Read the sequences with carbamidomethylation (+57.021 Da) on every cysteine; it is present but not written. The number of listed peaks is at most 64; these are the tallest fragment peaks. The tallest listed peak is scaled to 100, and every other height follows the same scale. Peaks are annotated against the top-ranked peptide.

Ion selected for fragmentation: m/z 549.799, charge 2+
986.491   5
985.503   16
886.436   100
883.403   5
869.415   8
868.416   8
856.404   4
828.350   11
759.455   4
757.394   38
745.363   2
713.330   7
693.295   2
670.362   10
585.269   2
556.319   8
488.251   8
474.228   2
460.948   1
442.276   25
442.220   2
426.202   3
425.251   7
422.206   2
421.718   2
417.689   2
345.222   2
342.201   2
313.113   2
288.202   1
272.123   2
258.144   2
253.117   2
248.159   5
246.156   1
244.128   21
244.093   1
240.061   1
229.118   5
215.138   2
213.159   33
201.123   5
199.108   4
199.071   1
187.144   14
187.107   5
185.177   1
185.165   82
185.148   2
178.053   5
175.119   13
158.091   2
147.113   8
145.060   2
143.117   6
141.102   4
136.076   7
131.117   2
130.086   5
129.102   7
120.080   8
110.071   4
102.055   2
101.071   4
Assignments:
ion	m/z
E immonium	102.055
y1-NH3	158.091
y1	175.119
a2	185.165
internal-VE-CO	201.123
b2	213.159
internal-VE	229.118
y2	288.202
b3	342.201
y3	345.222
y4-NH3	425.251
y4	442.276
y5	556.319
y6	670.362
y7	757.394
y8-NH3	869.415
y8	886.436
y9	985.503
What it could be:
  IVESNNPGLR, probability 99%
Modified residues: none
Theoretical neutral mass: 1097.5829 Da
Organism: Dictyostelium discoideum
Neutral mass: 1097.583 Da
Cleavage: one end was not made by the enzyme
Residues the ladder does not order: none

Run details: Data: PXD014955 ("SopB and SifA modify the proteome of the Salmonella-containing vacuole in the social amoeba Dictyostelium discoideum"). Species in the dataset: Dictyostelium discoideum and Salmonella enterica subsp. enterica serovar Typhimurium str. 14028S. Experimental condition: fraction: gel slice 6. Digested with trypsin. Mass spectrometer: Q Exactive. Fragmentation method: HCD.